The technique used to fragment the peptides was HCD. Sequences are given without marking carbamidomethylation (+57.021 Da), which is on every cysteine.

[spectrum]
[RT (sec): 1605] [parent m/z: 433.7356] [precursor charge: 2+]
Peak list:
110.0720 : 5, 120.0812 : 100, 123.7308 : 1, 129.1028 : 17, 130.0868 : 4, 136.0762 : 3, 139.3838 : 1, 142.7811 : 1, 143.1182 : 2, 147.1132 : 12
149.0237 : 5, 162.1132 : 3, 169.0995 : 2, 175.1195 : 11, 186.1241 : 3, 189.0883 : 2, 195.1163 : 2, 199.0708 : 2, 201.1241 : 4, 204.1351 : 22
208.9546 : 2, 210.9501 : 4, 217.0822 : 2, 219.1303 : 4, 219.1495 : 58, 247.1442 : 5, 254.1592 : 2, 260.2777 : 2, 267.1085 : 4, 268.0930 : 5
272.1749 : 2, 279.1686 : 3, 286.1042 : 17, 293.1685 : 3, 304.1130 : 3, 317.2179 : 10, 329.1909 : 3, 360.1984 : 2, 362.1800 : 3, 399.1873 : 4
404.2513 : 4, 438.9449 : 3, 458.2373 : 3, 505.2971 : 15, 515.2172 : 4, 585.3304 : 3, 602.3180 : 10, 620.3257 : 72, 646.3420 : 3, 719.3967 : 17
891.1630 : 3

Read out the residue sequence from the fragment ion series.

The precursor ion (m/z 433.7356, charge 2+) has a neutral mass of 865.457 Da.

In the y series, reading runs from the C-terminus and begins at water plus a proton (19.018):
y1 147.1132: +128.0954 = K
y2 204.1351: +57.0219 = G
y3 317.2179: +113.0828 = L/I
y4 404.2513: +87.0334 = S
y5 505.2971: +101.0458 = T
y6 620.3257: +115.0286 = D
y7 719.3967: +99.0710 = V
From the end of the y ladder to the whole peptide (MH+): 147.07 = F

FVDTSLGK, calculated mass 865.455 Da, is the peptide that was matched. These steps cannot tell L from I.

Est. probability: 99%
What each peak is: 147.11 = y1 | 204.14 = y2 | 317.22 = y3 | 404.25 = y4 | 505.30 = y5 | 620.33 = y6 | 719.40 = y7 | 360.20 = y7^2 | 247.14 = b2 | 129.10 = y1-18 | 130.09 = y1-17 | 186.12 = y2-18 | 602.32 = y6-18 | 219.15 = a2 | 189.09 = int TS | 199.07 = int DT-18 | 201.12 = int SL | 217.08 = int DT | 286.10 = int DTS-18 | 304.11 = int DTS | 120.08 = imm F